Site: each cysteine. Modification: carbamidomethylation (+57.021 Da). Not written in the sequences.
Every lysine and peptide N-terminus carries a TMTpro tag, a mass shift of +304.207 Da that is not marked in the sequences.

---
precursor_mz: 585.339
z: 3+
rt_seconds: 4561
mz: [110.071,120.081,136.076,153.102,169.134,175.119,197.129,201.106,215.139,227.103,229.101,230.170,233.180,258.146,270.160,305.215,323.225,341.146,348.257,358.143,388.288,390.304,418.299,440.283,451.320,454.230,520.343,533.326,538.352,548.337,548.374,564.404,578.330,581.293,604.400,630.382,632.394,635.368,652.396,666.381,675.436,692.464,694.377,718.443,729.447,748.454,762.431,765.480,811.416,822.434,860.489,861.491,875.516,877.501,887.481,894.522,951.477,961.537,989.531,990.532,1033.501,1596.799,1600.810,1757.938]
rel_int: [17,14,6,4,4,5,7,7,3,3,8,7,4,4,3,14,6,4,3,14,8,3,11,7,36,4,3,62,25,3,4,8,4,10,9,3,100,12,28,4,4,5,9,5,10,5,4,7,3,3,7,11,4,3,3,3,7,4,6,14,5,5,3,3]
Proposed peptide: LDVPMELNSK
Estimated probability: 0.99
Formula: C65[13C]14H134N14[15N]4O23S; Theoretical neutral mass: 1752.9941 Da; Share of listed intensity explained: 63%; Bonds covered: 9 of 9; Protein's organism: Rattus norvegicus; Neutral mass: 1752.995 Da
Assigned peaks: 169.134 is int(VP-CO) | 197.129 is int(VP) | 201.106 is int(PM-CO) | 229.101 is int(PM) | 305.215 is cleaved tag | 358.143 is int(PME) | 390.304 is a1+ | 418.299 is b1+ | 451.320 is y1+ | 520.343 is y2-H2O+ | 533.326 is b2+ | 538.352 is y2+ | 604.400 is a3+ | 632.394 is b3+ | 635.368 is y3-NH3+ | 652.396 is y3+ | 729.447 is b4+ | 748.454 is y4-NH3+ | 765.480 is y4+ | 860.489 is b5+ | 877.501 is y5-NH3+ | 894.522 is y5+ | 961.537 is a6+ | 989.531 is b6+

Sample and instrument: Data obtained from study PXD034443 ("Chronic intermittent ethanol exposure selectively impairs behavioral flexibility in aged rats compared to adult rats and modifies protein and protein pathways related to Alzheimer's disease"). Organism of origin: Rattus norvegicus. Sample details: material: hippocampus; time: aged (70 weeks old at start); tmt mix: ethanol gavage and water gavage rats; fraction: 4. Proteins were proteolysed with trypsin. MS used: Q Exactive HF.